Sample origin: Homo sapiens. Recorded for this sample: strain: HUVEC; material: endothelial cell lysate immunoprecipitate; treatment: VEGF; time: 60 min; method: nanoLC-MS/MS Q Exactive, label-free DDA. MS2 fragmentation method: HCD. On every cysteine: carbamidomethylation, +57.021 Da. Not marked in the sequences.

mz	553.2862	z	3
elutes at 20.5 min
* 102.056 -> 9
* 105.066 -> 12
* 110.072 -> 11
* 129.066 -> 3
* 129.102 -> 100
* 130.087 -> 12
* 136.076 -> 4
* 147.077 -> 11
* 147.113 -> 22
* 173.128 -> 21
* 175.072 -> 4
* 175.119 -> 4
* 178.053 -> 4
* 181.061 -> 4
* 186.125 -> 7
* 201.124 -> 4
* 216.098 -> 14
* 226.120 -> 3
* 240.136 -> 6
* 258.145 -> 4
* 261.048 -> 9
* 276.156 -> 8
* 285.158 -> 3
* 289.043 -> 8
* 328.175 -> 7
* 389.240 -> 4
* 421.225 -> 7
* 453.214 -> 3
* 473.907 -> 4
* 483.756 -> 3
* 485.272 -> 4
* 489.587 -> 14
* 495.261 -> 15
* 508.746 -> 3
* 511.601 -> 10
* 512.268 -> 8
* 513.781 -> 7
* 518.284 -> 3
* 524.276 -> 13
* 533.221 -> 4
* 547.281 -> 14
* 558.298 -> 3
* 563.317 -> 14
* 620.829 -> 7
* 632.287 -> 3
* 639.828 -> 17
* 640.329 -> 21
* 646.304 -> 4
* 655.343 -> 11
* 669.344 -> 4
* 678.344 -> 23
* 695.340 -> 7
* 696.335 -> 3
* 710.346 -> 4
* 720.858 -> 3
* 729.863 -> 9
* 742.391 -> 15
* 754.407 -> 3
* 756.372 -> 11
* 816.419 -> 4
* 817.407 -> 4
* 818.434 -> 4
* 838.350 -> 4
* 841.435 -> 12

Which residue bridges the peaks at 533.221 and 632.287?
It works out to 99.066, which fits valine (V) (residue mass 99.068).

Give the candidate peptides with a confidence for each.
SSKDDVGKSVHELEK, 0.99

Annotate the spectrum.
  102.056 immonium E
  110.072 immonium H
  129.102 y1-H2O
  130.087 y1-NH3
  147.077 a2
  147.113 y1
  175.072 b2
  258.145 y2-H2O
  276.156 y2
  285.158 b3-H2O
  328.175 y5^2+
  389.240 y3
  421.225 y7^2+
  485.272 y8^2+
  495.261 y13^3+
  513.781 y9^2+
  518.284 y4
  524.276 y14^3+
  533.221 b5
  547.281 precursor-H2O^3+
  563.317 y10^2+
  620.829 y11^2+
  632.287 b6
  655.343 y5
  669.344 y12-H2O^2+
  678.344 y12^2+
  742.391 y13^2+
  754.407 y6
  756.372 b14^2+
  817.407 b8
  841.435 y7